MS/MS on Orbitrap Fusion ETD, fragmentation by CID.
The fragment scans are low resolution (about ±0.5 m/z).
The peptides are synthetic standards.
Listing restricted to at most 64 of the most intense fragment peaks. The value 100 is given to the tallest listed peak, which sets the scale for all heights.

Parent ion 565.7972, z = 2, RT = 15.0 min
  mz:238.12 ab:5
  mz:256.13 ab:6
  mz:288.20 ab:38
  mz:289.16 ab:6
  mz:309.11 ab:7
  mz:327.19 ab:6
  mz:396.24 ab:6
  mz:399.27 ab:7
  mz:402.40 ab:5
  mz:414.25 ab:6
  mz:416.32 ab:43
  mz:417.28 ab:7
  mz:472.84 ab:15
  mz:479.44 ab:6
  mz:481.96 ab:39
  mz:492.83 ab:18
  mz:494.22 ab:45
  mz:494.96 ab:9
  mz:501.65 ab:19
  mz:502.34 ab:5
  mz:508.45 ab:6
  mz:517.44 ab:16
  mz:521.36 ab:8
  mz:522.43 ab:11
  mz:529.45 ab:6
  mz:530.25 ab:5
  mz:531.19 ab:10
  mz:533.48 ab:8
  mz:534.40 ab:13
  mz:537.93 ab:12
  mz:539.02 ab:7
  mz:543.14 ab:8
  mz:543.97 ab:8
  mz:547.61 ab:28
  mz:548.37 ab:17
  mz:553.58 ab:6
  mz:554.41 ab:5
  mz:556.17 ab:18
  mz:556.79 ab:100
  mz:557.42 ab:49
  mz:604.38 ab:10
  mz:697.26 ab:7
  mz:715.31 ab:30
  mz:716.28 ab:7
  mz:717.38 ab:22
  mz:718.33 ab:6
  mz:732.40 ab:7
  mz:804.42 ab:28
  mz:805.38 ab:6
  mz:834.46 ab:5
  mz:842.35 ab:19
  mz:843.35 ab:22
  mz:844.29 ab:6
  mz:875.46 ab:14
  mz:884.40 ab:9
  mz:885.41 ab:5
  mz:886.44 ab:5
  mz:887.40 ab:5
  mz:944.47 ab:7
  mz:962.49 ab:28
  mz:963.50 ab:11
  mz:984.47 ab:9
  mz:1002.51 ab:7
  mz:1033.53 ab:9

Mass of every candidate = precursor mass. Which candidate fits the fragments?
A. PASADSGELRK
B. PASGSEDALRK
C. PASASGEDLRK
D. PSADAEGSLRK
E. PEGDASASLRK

Answer: C (PASASGEDLRK). In terms of matched b and y ions, the counts are 14 for A, 11 for B, 16 for C, 8 for D and 9 for E.

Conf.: very strong
Fragment matches: b3-H2O+ 238.12 | b3+ 256.13 | b4-H2O+ 309.11 | b4+ 327.19 | b5-H2O+ 396.24 | y3-NH3+ 399.27 | b5+ 414.25 | y3+ 416.32 | y3+ M+1 417.28 | y9-H2O++ 472.84 | y9++ 481.96 | b10++ 492.83 | y10++ 517.44 | y4+ 531.19 | parent-H2O++ 556.79 | b8-H2O+ 697.26 | b8+ 715.31 | b8+ M+1 716.28 | y6+ 717.38 | y6+ M+1 718.33 | y7+ 804.42 | y7+ M+1 805.38 | y8+ 875.46 | y9-H2O+ 944.47 | y9+ 962.49 | y9+ M+1 963.50 | b10+ 984.47 | y10+ 1033.53